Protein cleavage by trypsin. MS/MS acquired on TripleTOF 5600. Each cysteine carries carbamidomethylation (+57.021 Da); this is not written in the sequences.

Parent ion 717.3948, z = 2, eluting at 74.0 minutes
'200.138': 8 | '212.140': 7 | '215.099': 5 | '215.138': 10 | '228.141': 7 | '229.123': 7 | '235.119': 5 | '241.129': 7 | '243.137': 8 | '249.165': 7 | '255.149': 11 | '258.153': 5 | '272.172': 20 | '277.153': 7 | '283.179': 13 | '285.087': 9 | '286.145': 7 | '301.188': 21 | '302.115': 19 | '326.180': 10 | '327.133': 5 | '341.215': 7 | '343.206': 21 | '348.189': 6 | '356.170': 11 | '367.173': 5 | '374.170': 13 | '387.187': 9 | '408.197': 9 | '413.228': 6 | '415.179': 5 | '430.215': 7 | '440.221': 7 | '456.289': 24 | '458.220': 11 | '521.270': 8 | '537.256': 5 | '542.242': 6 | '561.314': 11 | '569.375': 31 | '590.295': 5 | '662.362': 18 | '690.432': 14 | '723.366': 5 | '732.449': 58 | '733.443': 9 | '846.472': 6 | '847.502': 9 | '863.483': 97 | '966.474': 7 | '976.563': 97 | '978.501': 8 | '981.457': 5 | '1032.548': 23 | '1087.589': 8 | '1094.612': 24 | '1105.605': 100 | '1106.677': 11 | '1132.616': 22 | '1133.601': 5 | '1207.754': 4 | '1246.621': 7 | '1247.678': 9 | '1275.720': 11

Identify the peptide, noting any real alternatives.
ASGIEIMYLIAPR
Confidence: 99%

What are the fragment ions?
255.149 y2-NH3; 272.172 y2; 277.153 int. YL; 326.180 y3-NH3; 343.206 y3; 387.187 int. SGIE; 408.197 int. IMY; 440.221 b5-H2O; 456.289 y4; 458.220 b5; 569.375 y5; 732.449 y6; 863.483 y7; 976.563 y8; 978.501 b9; 1087.589 y9-H2O; 1105.605 y9; 1275.720 y11

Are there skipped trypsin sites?
None were missed.

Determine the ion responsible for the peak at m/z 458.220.
m/z 458.220 is due to b5, that is, the first 5 residues (ASGIE), charge 1+.